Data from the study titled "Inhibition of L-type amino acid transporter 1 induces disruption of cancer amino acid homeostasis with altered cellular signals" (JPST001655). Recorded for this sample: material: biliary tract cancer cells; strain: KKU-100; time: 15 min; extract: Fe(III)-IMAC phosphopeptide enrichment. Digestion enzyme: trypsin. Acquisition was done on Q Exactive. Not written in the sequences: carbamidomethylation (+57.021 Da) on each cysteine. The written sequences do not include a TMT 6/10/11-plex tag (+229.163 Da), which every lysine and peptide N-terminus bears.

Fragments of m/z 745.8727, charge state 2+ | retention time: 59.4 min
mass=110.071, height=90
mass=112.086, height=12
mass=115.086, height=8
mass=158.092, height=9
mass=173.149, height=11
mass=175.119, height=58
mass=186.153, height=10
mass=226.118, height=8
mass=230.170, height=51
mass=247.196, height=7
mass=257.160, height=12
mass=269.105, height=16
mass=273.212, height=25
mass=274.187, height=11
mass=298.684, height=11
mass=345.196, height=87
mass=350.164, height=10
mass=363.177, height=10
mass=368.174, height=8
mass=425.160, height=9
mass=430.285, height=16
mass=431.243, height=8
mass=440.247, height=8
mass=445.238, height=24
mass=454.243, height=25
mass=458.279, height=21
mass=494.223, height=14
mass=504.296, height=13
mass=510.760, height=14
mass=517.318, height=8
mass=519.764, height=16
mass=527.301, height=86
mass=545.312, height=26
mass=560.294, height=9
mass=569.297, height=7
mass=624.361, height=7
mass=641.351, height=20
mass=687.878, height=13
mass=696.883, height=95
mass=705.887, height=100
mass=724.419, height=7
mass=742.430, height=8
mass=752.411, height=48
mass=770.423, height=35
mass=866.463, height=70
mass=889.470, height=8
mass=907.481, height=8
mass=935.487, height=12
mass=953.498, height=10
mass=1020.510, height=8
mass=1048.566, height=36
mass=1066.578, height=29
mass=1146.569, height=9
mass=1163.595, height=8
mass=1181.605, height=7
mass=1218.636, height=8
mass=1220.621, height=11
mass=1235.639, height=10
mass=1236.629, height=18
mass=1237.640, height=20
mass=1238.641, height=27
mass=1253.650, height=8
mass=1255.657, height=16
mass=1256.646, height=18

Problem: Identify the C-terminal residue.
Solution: The residue is arginine (R).

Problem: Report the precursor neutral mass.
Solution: M = (m/z − 1.00728) × 2 = 1489.731 Da.

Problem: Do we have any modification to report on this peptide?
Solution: Yes, as follows: phosphorylation on S3.

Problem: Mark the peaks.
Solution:
ion	m/z
y1 +R	175.12
y2 +V	274.19
y4 +MV	504.30
y5 +H	641.35
y7 +PQ	866.46
b1 +D	345.20
b2 +L	458.28
b6 2+	494.22
y1-NH3	158.09
y2-NH3	257.16
y8-H3PO4	935.49
y9-H3PO4	1048.57
b3-H3PO4	527.30
b4-H3PO4	624.36
b5-H3PO4	752.41
b6-H3PO4	889.47
b6-H3PO4 2+	445.24
b7-H3PO4	1020.51
b7-H3PO4 2+	510.76
b8-H3PO4 2+	560.29
b9-H3PO4	1218.64
a2	430.29
prec-H3PO4 2+	696.88
internal PQ	226.12
internal HM	269.11
internal PQH	363.18
internal HMV	368.17
Imm-H	110.07
Imm-R-NH3	112.09
tag ion	230.17

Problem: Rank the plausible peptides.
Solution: DLS(ph)PQHMVVR (confidence 99%)